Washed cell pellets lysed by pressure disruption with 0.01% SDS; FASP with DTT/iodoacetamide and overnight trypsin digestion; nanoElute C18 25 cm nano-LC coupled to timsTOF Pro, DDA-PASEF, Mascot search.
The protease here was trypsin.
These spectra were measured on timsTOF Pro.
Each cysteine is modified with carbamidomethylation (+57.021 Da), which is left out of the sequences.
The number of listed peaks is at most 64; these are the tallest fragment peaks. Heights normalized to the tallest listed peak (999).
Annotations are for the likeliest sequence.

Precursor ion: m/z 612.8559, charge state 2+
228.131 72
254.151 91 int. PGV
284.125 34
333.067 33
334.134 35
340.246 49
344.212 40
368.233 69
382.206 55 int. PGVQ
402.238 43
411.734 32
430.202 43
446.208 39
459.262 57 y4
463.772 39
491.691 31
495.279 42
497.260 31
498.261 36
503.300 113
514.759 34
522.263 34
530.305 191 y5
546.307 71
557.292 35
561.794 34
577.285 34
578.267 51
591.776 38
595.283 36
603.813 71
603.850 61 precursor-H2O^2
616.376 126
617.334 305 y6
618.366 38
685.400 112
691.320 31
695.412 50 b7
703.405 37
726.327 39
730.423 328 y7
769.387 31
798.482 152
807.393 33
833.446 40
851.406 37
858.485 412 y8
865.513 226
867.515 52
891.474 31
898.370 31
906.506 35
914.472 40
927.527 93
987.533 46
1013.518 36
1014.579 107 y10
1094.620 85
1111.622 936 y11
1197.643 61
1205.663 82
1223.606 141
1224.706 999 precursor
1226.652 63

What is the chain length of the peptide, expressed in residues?
It contains 12 residues.

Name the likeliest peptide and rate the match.
IPGVQISAINGR (0.99)

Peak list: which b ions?
b7.

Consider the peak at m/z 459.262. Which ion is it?
You are looking at y4 at m/z 459.262, which corresponds to the last 4 residues (INGR), charge 1+.

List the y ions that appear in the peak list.
y4, y5, y6, y7, y8, y10 and y11.

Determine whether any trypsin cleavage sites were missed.
None present.